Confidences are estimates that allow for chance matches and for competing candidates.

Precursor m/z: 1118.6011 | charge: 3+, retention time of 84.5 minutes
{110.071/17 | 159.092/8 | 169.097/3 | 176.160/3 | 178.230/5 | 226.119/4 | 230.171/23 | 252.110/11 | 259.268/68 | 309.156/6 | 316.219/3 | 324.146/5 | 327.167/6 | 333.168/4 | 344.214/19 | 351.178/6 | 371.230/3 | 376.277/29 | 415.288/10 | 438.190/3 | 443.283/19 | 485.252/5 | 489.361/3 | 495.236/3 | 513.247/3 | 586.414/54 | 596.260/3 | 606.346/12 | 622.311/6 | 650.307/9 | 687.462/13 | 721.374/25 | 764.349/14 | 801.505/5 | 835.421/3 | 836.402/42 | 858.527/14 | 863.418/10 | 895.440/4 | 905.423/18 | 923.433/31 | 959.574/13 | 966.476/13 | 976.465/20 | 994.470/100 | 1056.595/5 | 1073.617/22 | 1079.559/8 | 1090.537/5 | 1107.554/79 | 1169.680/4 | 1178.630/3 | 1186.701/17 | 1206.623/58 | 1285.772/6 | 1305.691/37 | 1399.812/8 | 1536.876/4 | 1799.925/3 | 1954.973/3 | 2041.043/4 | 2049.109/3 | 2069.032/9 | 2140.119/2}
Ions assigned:
mz,ion
994.470,b7
1107.554,b8
1206.623,b9
586.414,y3
836.402,b5
1305.691,b10
923.433,b6
376.277,y1
721.374,b4
230.171,tag ion
1073.617,y8
976.465,b7-H2O
443.283,b2
344.214,b1
905.423,b6-H2O
110.071,imm H
1186.701,y9
858.527,y6
966.476,a7
687.462,y4
959.574,y7
606.346,b3
252.110,internal HN
415.288,a2
2069.032,b17
650.307,internal PAGTWH
1399.812,y11
159.092,imm W
1079.559,a8
1285.772,y10
327.167,internal PAGT
351.178,internal HNV
324.146,internal WH
1056.595,y8-NH3
1090.537,b8-NH3
801.505,y5
1536.876,y12
1169.680,y9-NH3
226.119,internal PAG
895.440,a6
2041.043,a17
2049.109,y17
438.190,internal WHN
316.219,a1
1178.630,a9
513.247,internal PAGTW
489.361,y2
1799.925,b15-H2O
169.097,internal PA
371.230,internal SAIV
ID: [TMT6plex]-NVYDDSAIVVPAGTWHNVINTGNTPLK[TMT6plex] (0.99)
Modified residues: a TMT 6/10/11-plex tag on the N-terminus and a TMT 6/10/11-plex tag on K27
Share of listed intensity explained: 86%
Backbone bonds with an ion: 22 of 26
Precursor neutral mass: 3352.781 Da

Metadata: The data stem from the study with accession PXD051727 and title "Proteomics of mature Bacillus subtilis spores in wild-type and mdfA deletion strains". Derived from Bacillus subtilis PY79. Sample conditions: strain: PY79; material: mature spores; extract: high pH reversed-phase peptide fraction; fraction: 6. Digested with trypsin. What were the spectra measured on? Orbitrap Fusion.